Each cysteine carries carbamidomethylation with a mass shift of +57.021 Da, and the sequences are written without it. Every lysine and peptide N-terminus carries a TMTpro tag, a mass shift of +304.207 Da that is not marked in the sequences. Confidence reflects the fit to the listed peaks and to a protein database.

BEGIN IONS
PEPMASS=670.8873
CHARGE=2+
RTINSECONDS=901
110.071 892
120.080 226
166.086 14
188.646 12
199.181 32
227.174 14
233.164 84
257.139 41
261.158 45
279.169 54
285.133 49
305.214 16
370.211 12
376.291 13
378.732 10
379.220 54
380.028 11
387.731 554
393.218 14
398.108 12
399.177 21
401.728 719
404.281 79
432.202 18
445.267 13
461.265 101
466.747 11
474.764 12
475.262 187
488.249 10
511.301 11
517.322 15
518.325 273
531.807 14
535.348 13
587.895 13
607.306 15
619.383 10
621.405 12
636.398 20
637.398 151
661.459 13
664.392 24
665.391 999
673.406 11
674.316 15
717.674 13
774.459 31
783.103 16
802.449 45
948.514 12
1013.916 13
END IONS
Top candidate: VNFHFILF (confidence 99%)
Chemical formula: C62[13C]7H98N12[15N]2O13 | Calculated mass: 1339.7613 Da | From protein: Ubiquitin carboxyl-terminal hydrolase isozyme L1 (UCHL1, P09936) | Protein positions: 158-165 | Species: Homo sapiens | Specificity: one end was not made by the enzyme | Order not fixed by the main ion series: none
Identified fragments:
imm(H): 110.071
imm(F): 120.080
y1: 166.086
int. IL-CO: 199.181
int. IL: 227.174
int. FH-CO: 257.139
y2-H2O: 261.158
y2: 279.169
int. FH: 285.133
whole tag: 305.214
b4-NH3++: 393.218
int. NFH: 399.177
b4++: 401.728
b1: 404.281
int. FHF: 432.202
b5-NH3++: 466.747
b5++: 475.262
int. HFIL: 511.301
b2: 518.325
b6++: 531.807
a3: 637.398
b3: 665.391
a4: 774.459
b4: 802.449

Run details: The specimen is from Homo sapiens. Sample details: run type: fraction series; material: spinal cord tissue; extract: high-pH reversed-phase peptide fraction; fraction: 43. Digest: trypsin. Fragmentation: HCD; instrument: Orbitrap Astral.